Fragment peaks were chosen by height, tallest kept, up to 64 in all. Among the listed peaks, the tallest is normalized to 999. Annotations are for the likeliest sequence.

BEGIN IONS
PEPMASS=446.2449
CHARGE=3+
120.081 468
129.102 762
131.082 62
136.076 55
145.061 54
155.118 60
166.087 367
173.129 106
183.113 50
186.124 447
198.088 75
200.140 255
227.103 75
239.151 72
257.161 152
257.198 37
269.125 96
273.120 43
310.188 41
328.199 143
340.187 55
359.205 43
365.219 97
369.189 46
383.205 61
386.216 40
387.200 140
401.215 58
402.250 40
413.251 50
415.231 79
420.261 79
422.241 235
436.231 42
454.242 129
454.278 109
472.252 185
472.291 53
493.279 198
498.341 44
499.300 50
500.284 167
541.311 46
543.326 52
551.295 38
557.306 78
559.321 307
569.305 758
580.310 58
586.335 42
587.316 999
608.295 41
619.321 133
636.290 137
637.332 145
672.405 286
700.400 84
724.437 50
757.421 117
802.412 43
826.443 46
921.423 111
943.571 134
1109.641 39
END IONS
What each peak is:
y1: 166.087
y3: 365.219
y3²⁺: 183.113
y4: 422.241
y5: 493.279
y6: 580.310
y7: 637.332
b3: 387.200
b4: 500.284
b5: 587.316
b6: 700.400
b7: 757.421
y7-H2O: 619.321
b2-NH3: 269.125
b3-H2O: 369.189
b5-H2O: 569.305
b8-H2O: 826.443
a3: 359.205
a4: 472.291
a5: 559.321
a6: 672.405
GS internal: 145.061
GK internal: 186.124
KA internal: 200.140
AGK internal: 257.161
GSAG internal: 273.120
AGKA internal: 328.199
imm. F: 120.081
Top hit: ERTISIGSAGKAF
Estimated confidence: confident
PTMs: none; Elemental formula: C58H97N17O19; Theoretical neutral mass: 1335.7147 Da; Precursor mass error: -1.3 ppm; Intensity explained: 65%; Backbone bonds with an ion: 9 of 12; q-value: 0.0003; Protein match: Kynurenine--oxoglutarate transaminase (nkat-3, Q8MP09); Taxon: Caenorhabditis elegans; Precursor neutral mass: 1335.713 Da; Residues the ladder does not order: E1-T3, K11-A12

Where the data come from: Species of origin: Caenorhabditis elegans. Protease for the digest: chymotrypsin.